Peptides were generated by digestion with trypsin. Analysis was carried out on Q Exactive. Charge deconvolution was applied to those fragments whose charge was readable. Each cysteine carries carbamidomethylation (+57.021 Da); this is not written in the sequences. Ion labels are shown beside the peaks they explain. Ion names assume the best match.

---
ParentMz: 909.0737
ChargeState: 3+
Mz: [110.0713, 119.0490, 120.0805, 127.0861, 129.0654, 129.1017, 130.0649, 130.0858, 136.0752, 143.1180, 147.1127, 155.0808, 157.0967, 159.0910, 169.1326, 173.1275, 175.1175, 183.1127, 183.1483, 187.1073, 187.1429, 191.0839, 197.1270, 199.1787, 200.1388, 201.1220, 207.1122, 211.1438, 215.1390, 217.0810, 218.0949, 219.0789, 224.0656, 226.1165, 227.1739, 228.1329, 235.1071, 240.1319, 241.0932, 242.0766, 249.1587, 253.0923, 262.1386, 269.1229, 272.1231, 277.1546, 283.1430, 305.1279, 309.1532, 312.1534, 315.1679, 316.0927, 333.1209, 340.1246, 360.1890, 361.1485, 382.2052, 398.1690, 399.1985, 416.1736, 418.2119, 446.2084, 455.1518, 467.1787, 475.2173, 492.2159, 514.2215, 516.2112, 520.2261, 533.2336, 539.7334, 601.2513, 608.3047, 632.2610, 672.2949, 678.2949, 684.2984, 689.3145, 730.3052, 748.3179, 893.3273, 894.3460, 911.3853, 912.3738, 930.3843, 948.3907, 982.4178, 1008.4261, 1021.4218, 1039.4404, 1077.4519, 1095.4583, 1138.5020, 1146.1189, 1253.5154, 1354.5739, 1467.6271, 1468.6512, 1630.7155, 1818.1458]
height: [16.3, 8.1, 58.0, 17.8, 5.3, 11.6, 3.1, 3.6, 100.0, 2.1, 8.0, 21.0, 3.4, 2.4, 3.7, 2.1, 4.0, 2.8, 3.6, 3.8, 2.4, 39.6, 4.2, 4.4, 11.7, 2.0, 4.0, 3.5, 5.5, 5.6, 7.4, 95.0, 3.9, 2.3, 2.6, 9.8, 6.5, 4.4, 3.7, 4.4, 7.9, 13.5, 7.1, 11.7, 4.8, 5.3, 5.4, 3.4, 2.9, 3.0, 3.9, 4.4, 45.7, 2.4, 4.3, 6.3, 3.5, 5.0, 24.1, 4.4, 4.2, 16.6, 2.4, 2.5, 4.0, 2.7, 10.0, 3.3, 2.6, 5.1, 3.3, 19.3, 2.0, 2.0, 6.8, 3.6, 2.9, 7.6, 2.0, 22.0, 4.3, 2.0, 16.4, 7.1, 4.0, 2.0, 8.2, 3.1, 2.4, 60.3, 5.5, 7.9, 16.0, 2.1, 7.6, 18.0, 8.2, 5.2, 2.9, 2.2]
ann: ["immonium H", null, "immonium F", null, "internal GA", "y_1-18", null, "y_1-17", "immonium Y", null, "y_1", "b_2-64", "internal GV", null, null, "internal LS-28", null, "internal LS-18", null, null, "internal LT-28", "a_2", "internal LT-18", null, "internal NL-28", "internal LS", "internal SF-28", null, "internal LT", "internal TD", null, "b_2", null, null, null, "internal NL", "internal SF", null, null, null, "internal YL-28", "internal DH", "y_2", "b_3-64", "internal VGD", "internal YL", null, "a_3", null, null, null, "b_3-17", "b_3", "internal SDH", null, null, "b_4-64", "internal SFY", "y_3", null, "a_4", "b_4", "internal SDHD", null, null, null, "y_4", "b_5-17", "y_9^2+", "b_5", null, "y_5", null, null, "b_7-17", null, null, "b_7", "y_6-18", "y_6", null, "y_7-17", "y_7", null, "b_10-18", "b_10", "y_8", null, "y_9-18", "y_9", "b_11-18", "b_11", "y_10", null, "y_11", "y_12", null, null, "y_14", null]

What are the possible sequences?
M[Oxidation]ANLSGVGDSFYLTDVGAYFSDHDK - 99%

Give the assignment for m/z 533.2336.
For m/z 533.2336, the assignment is b_5: the first 5 residues (MANLS), charge 1+.

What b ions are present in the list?
b2, b3, b4, b5, b7, b10 and b11.

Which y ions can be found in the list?
y1, y2, y3, y4, y5, y6, y7, y8, y9, y10, y11, y12 and y14.